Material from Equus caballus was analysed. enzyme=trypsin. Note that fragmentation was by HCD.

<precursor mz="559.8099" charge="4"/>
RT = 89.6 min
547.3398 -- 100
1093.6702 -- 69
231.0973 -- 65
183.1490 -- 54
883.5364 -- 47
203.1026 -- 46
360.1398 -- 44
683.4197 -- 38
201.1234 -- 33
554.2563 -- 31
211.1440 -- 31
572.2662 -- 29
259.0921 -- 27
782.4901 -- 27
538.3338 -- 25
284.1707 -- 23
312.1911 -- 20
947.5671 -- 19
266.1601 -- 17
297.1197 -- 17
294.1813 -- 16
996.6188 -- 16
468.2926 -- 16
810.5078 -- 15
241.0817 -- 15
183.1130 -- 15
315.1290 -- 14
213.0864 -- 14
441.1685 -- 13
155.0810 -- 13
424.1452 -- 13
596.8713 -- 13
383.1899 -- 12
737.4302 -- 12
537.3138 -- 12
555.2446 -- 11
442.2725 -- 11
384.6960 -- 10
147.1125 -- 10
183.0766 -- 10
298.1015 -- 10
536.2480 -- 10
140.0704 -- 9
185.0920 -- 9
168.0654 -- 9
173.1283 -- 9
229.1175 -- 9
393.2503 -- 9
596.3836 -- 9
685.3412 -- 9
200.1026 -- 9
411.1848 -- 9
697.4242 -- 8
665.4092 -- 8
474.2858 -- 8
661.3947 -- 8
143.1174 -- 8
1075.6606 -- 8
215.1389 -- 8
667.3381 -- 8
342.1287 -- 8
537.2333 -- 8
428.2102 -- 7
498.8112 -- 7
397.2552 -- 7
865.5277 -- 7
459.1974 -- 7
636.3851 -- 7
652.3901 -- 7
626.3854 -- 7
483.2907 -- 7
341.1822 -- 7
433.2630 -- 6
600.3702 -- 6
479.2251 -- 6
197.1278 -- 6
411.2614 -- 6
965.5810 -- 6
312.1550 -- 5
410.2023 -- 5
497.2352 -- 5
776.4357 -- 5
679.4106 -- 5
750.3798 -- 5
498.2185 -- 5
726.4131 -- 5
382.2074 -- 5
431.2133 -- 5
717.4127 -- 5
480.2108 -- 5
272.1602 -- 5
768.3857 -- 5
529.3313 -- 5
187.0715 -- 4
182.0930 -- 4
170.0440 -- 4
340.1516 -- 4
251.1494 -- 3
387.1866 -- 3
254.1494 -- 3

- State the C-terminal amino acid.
  The residue is lysine (K).

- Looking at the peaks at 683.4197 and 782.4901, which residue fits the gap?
  Observed 99.0704, residue mass 99.0684, matched to valine (V).

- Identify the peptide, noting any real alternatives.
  {"QADLSGITEEVPLTVSKALHK": "high, 99%"}

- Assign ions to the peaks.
  - 147.1125: y1
- 173.1283: internal LS-28
- 182.0930: b2-18
- 183.0766: b2-17
- 183.1130: internal LS-18
- 183.1490: internal PL-28
- 187.0715: internal AD
- 197.1278: internal VP
- 200.1026: b2
- 201.1234: internal LS
- 203.1026: internal TE-28
- 211.1440: internal PL
- 213.0864: internal TE-18
- 215.1389: internal IT
- 229.1175: internal DL
- 231.0973: internal TE
- 241.0817: internal EE-18
- 251.1494: internal LH
- 254.1494: internal GIT-18
- 259.0921: internal EE
- 266.1601: y2-18
- 272.1602: internal GIT
- 284.1707: y2
- 294.1813: internal PLT-18
- 297.1197: b3-18
- 298.1015: b3-17
- 312.1911: internal PLT
- 315.1290: b3
- 342.1287: internal TEE-18
- 360.1398: internal TEE
- 387.1866: internal ADLS
- 397.2552: y3
- 410.2023: b4-18
- 411.1848: b4-17
- 411.2614: internal VPLT
- 428.2102: b4
- 433.2630: y8-18^2+
- 442.2725: y8^2+
- 468.2926: y4
- 497.2352: b5-18
- 498.2185: b5-17
- 498.8112: y9^2+
- 538.3338: y10-18^2+
- 547.3398: y10^2+
- 554.2563: b6-18
- 555.2446: b6-17
- 572.2662: b6
- 596.3836: y5
- 596.8713: y11^2+
- 626.3854: internal PLTVSK
- 652.3901: y12-18^2+
- 661.3947: y12^2+
- 665.4092: y6-18
- 667.3381: b7-18
- 683.4197: y6
- 685.3412: b7
- 768.3857: b8-18
- 776.4357: y14^2+
- 782.4901: y7
- 865.5277: y8-18
- 883.5364: y8
- 996.6188: y9
- 1075.6606: y10-18
- 1093.6702: y10

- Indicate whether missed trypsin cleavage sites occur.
  1 missed: after K17.

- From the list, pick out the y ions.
  y1, y2, y3, y4, y5, y6, y7, y8, y9, y10, y11, y12 and y14.

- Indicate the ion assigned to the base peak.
  m/z 547.3398 is labelled y10^2+, which refers to the last 10 residues (PLTVSKALHK), charge 2+.